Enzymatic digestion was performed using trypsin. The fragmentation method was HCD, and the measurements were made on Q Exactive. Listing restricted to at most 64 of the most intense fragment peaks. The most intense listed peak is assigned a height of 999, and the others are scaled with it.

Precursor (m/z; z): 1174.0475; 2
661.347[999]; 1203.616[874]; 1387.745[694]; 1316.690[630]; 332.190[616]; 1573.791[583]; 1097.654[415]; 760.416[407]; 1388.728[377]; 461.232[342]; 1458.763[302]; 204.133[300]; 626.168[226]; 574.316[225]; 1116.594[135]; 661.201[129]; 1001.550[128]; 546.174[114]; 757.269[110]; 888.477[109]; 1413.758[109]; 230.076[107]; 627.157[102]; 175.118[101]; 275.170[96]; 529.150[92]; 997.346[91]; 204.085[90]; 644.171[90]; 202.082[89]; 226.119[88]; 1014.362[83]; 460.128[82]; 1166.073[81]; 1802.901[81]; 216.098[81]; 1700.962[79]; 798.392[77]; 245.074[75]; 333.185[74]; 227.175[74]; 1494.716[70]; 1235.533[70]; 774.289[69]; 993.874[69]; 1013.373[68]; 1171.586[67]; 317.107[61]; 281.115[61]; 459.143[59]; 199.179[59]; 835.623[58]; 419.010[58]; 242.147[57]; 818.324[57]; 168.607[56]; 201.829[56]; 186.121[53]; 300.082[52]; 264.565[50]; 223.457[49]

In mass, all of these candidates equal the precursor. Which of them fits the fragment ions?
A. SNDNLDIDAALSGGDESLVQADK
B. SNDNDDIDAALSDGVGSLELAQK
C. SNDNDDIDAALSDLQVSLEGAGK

C, SNDNDDIDAALSDLQVSLEGAGK.

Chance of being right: 99%
Marked peaks: 186.121 (y2-H2O), 202.082 (b2), 204.133 (y2), 230.076 (ND internal), 242.147 (LQ internal), 275.170 (y3), 300.082 (b3-NH3), 317.107 (b3), 332.190 (y4), 459.143 (NDND internal), 460.128 (DNDD internal), 461.232 (y5), 529.150 (b5-NH3), 546.174 (b5), 574.316 (y6), 644.171 (b6-NH3), 661.201 (b6), 661.347 (y7), 757.269 (b7-NH3), 760.416 (y8), 774.289 (b7), 888.477 (y9), 1001.550 (y10), 1013.373 (b10-H2O), 1014.362 (b10-NH3), 1116.594 (y11), 1203.616 (y12), 1316.690 (y13), 1387.745 (y14), 1458.763 (y15), 1573.791 (y16)